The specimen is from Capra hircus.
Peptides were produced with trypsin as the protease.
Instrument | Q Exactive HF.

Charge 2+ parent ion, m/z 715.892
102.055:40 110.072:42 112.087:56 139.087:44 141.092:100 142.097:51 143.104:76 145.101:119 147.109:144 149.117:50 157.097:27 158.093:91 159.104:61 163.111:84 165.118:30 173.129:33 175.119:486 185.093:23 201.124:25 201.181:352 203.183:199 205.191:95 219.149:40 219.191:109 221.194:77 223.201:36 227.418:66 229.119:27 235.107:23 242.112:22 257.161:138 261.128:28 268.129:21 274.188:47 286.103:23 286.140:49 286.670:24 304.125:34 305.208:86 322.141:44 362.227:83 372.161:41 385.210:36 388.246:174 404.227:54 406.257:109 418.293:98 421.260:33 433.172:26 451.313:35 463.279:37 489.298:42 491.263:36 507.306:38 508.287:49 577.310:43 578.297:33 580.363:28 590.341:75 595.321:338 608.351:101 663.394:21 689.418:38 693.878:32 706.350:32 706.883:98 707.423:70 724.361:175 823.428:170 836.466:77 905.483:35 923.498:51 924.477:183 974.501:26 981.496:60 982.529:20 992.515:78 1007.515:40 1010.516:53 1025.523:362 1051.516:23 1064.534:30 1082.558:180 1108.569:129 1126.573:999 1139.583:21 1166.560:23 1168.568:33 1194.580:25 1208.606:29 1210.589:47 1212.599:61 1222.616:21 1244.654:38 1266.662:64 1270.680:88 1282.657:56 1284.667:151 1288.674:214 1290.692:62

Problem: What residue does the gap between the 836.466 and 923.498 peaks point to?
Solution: Gap of 87.032 observed, consistent with residue mass 87.032 for serine (S).

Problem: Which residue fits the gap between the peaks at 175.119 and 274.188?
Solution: A residue mass of 99.068, that of valine (V), matches the observed gap of 99.069.

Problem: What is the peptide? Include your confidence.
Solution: [iTRAQ8plex]-TTTVESSFVR
Reliability: near certain
Runners-up: none found

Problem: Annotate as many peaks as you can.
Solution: 175.119 -> y1, 1025.523 -> y9, 595.321 -> y5, 924.477 -> y8, 724.361 -> y6, 823.428 -> y7, 257.161 -> y2-17, 406.257 -> b1, 608.351 -> b3, 706.883 -> p-18^2, 158.093 -> y1-17, 992.515 -> b7-18, 836.466 -> b5, 590.341 -> b3-18, 707.423 -> b4, 112.087 -> imm R-17, 404.227 -> y3-17, 923.498 -> b6, 508.287 -> y4, 274.188 -> y2, 322.141 -> int. SSF, 577.310 -> y5-18, 489.298 -> b2-18, 1007.515 -> y9-18, 102.055 -> imm E, 689.418 -> b4-18, 507.306 -> b2, 491.263 -> y4-17, 905.483 -> b6-18, 421.260 -> y3, 578.297 -> y5-17, 706.350 -> y6-18, 580.363 -> a3, 1139.583 -> b8-18

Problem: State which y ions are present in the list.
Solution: y1, y2, y3, y4, y5, y6, y7, y8 and y9.

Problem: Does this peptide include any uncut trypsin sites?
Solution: Count: 0.

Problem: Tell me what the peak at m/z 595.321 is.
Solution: mz=595.321; ion=y5; description=the last 5 residues (SSFVR), charge 1+

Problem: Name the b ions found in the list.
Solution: b1, b2, b3, b4, b5 and b6.